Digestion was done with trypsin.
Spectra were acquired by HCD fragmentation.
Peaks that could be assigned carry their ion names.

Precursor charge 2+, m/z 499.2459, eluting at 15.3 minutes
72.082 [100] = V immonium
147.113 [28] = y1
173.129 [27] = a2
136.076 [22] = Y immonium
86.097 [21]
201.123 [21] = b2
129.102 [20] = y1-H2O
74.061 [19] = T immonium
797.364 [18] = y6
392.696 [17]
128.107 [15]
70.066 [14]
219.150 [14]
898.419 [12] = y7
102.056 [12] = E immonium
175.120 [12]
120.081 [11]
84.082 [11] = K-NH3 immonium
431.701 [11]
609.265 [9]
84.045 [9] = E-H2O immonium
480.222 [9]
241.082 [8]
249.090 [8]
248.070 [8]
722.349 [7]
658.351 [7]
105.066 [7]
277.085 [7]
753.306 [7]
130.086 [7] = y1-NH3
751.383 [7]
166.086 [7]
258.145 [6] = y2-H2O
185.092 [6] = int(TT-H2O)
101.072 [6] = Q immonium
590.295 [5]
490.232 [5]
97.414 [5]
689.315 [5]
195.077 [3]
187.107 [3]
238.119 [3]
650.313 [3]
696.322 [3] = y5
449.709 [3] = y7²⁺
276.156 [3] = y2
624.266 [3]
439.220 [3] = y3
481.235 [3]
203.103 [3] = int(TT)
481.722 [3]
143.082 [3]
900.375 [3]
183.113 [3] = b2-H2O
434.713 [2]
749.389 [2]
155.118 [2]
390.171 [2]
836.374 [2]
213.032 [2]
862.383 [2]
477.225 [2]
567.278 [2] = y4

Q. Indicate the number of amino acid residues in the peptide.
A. Length: 8 residues.

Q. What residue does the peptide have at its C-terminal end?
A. Lysine, i.e. K.

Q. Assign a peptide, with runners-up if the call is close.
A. VTTEQYQ(deam)K
Confidence: 0.99

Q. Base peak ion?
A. Peak at m/z 72.082, assigned V immonium: the immonium ion of valine.

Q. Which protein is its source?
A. MICOS complex subunit MIC19 (CHCHD3, Q9NX63), residues 158 to 165.